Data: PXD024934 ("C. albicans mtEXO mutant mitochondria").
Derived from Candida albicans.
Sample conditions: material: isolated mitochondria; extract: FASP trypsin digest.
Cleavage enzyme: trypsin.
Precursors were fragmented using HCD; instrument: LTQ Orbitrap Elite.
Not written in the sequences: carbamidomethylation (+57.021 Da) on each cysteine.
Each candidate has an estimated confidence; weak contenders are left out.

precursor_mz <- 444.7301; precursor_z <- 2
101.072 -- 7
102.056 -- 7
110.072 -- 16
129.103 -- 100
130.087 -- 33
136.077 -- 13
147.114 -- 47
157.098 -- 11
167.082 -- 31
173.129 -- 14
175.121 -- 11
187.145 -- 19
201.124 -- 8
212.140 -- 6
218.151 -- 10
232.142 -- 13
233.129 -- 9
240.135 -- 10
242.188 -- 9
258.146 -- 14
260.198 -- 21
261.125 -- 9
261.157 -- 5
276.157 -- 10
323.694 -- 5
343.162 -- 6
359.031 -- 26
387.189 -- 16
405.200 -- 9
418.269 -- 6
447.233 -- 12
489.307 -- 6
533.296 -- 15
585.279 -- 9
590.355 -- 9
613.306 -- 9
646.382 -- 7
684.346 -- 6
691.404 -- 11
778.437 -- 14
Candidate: (pyro)-QMLKEEK
How sure: 0.99
Modifications: cyclisation to pyroglutamate on the N-terminus
Molecular formula: C38H65N9O13S
Bond coverage: 5 of 6
Observed mass: 887.446 Da
Order not shown by the fragments: Q1-M2
Identified fragments:
101.072 -- 7 "immonium Q"
102.056 -- 7 "immonium E"
110.072 -- 16 "none"
129.103 -- 100 "y1-H2O+"
130.087 -- 33 "y1-NH3+"
136.077 -- 13 "none"
147.114 -- 47 "y1+"
157.098 -- 11 "none"
167.082 -- 31 "none"
173.129 -- 14 "none"
175.121 -- 11 "none"
187.145 -- 19 "none"
201.124 -- 8 "none"
212.140 -- 6 "none"
218.151 -- 10 "none"
232.142 -- 13 "none"
233.129 -- 9 "none"
240.135 -- 10 "none"
242.188 -- 9 "none"
258.146 -- 14 "y2-H2O+"
260.198 -- 21 "none"
261.125 -- 9 "none"
261.157 -- 5 "none"
276.157 -- 10 "y2+"
323.694 -- 5 "y5++"
343.162 -- 6 "none"
359.031 -- 26 "none"
387.189 -- 16 "y3-H2O+"
405.200 -- 9 "y3+"
418.269 -- 6 "none"
447.233 -- 12 "none"
489.307 -- 6 "none"
533.296 -- 15 "y4+"
585.279 -- 9 "none"
590.355 -- 9 "none"
613.306 -- 9 "b5+"
646.382 -- 7 "y5+"
684.346 -- 6 "none"
691.404 -- 11 "none"
778.437 -- 14 "none"